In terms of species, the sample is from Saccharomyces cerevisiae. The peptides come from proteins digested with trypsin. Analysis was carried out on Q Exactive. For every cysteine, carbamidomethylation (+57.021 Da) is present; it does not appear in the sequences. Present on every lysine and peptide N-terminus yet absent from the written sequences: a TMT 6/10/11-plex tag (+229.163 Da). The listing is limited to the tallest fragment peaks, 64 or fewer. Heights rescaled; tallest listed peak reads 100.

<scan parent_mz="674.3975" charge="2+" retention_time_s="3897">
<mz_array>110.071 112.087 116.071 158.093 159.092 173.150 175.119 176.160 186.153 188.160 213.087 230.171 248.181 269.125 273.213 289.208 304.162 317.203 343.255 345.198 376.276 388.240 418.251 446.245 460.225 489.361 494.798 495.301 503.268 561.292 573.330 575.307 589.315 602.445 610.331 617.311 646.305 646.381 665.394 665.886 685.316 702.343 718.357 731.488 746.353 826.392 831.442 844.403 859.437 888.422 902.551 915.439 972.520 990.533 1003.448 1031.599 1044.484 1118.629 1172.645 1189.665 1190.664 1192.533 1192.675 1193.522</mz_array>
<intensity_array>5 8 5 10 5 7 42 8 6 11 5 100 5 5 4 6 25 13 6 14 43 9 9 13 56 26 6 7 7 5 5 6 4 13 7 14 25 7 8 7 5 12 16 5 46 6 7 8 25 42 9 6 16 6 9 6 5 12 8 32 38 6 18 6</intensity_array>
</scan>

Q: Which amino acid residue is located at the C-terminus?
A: That is lysine (K).

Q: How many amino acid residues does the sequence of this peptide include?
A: Peptide length = 8 residues.

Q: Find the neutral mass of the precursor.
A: 1346.780 Da, where the mass equals 2 times (m/z − 1.00728).

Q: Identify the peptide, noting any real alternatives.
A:
  SEGNEILK	99%

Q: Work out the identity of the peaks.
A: intact tag = 230.171, b5 = 746.353, y1 = 376.276, y2 = 489.361, b6 = 859.437, b7 = 972.520, a5 = 718.357, b4 = 617.311, y3 = 602.445, b2 = 446.245, b1 = 317.203, a2 = 418.251, y6 = 902.551, precursor-H2O(2+) = 665.394, a6 = 831.442, precursor-NH3(2+) = 665.886, b3 = 503.268, y7 = 1031.599, a1 = 289.208, y4 = 731.488, a4 = 589.315

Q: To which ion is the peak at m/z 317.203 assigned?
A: That peak, m/z 317.203, is b1: the first residue (S), charge 1+.

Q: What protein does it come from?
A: Putative inosine-5'-monophosphate dehydrogenase 1 (IMD1, P39567), residues 198 to 205; number of other genes with the same peptide: 2.